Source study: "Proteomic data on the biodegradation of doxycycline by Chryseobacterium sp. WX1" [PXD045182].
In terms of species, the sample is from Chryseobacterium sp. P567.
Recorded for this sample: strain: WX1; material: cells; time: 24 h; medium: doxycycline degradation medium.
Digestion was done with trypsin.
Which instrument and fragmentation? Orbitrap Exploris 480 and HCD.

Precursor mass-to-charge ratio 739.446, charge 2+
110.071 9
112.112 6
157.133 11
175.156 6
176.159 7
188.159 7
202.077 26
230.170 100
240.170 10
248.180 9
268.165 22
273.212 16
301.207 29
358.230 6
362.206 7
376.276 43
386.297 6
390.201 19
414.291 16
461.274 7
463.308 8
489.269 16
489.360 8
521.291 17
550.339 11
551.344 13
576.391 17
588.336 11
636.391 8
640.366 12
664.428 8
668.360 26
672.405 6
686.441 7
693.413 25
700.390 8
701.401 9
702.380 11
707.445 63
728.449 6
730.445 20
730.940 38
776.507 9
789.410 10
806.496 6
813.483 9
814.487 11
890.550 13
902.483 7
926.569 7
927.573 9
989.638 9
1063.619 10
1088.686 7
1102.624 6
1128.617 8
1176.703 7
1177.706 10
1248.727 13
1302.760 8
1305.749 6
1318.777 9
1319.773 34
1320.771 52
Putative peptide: (tmt)-C(cam)VVNSISLK(tmt), probability 99%
Mods: a TMT 6/10/11-plex tag on the N-terminus, carbamidomethylation on C1 and a TMT 6/10/11-plex tag on K9; Theoretical neutral mass: 1476.8740 Da; Matched intensity: 31%; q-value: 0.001; Precursor neutral mass: 1476.877 Da; Order taken from the database: none
Annotated peaks:
- 230.170: cleaved tag
- 362.206: a1
- 376.276: y1
- 390.201: b1
- 461.274: a2
- 489.269: b2
- 489.360: y2
- 576.391: y3
- 588.336: b3
- 702.380: b4
- 730.445: parent-H2O²⁺
- 776.507: y5
- 789.410: b5
- 890.550: y6
- 1088.686: y8